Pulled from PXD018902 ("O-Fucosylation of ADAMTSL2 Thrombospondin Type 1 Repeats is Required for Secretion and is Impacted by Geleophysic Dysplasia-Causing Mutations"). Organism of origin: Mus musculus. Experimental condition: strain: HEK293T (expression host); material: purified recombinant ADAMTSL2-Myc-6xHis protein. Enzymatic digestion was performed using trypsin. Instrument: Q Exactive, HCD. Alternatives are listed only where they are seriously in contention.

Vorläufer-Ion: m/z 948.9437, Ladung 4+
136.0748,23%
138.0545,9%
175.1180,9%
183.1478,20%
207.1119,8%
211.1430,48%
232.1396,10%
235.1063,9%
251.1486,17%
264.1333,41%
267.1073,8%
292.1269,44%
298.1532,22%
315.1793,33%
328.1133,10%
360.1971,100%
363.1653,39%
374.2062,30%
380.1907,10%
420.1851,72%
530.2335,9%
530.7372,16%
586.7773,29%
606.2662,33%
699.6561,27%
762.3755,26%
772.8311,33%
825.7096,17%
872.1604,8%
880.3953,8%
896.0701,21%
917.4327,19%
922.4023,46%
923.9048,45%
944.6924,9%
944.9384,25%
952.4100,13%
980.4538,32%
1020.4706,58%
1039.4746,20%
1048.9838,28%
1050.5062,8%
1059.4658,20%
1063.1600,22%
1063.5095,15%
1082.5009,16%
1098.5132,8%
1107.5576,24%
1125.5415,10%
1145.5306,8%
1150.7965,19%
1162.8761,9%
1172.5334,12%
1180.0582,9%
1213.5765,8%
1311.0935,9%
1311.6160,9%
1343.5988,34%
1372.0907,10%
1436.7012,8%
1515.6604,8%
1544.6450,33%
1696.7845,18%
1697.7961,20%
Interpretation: (+57.02)-AYQWKPLYPDDYVHISSKPC(+57.02)DLHC(+57.02)STVDGQR, probability 70%
Peak assignments:
- Y immonium, 136.07
- y1, 175.12
- PL-CO internal, 183.15
- PL internal, 211.14
- HI internal, 251.15
- a2, 264.13
- b2, 292.13
- WK internal, 315.18
- PDD internal, 328.11
- y3, 360.20
- PLY internal, 374.21
- b3, 420.19
- y9 2+, 530.23
- y10 2+, 586.78
- b4, 606.27
- y18 3+, 699.66
- y7, 762.38
- y13 2+, 772.83
- y15 2+, 880.40
- y23 3+, 896.07
- b14 2+, 917.43
- y8, 922.40
- y16 2+, 923.90
- prec-NH3 4+, 944.69
- prec-NH3 4+ isotope, 944.94
- y17 2+, 980.45
- y26 3+, 1020.47
- y18 2+, 1048.98
- y9, 1059.47
- y27 3+, 1063.16
- y19 2+, 1098.51
- b8, 1107.56
- y10, 1172.53
- y20 2+, 1180.06
- b21 2+, 1311.09
- y23 2+, 1343.60
- y13, 1544.65
- b13, 1696.78
- b13 isotope, 1697.80